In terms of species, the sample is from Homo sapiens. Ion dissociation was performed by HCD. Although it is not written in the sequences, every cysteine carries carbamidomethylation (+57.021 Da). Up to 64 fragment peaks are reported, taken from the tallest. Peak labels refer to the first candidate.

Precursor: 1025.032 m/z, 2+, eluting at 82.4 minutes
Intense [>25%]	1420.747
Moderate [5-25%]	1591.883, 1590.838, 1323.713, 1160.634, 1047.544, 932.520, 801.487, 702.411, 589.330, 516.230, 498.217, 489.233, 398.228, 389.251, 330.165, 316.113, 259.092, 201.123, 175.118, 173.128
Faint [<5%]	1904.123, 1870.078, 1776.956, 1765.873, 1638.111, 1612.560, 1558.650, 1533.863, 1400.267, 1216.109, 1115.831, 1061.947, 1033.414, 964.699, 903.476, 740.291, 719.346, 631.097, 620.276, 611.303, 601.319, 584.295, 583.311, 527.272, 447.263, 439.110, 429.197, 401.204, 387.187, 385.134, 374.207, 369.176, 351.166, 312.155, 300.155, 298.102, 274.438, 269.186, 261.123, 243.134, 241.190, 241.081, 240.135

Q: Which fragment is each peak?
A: 175.118 [y1 +R], 389.251 [y3 +TL], 589.330 [y5 +AE], 702.411 [y6 +I], 801.487 [y7 +V], 932.520 [y8 +M], 1047.544 [y9 +D], 1160.634 [y10 +L], 1420.747 [y12 +PY], 1590.838 [y14 +GL], 201.123 [b2 +SL], 330.165 [b3 +E], 516.230 [b5 +EG], 312.155 [b3-H2O], 498.217 [b5-H2O], 611.303 [b6-H2O], 173.128 [a2], 241.081 [int EE-H2O], 243.134 [int LE], 259.092 [int EE], 261.123 [int PY], 298.102 [int EEG-H2O], 300.155 [int EGL], 316.113 [int EEG], 374.207 [int LPY], 429.197 [int LEEG], 489.233 [int PYLD], 620.276 [int PYLDM], 719.346 [int PYLDMV]

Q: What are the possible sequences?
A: SLEEGLPYLDMVIAETLR, probability 0.99

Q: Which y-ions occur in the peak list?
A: y1, y3, y5, y6, y7, y8, y9, y10, y12 and y14.

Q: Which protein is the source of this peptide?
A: Thromboxane-A synthase (TBXAS1, P24557), residues 385 to 402.

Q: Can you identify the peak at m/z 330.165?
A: The identity of the m/z 330.165 peak is b3: the first 3 residues (SLE), charge 1+.

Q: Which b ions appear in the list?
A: b2, b3 and b5.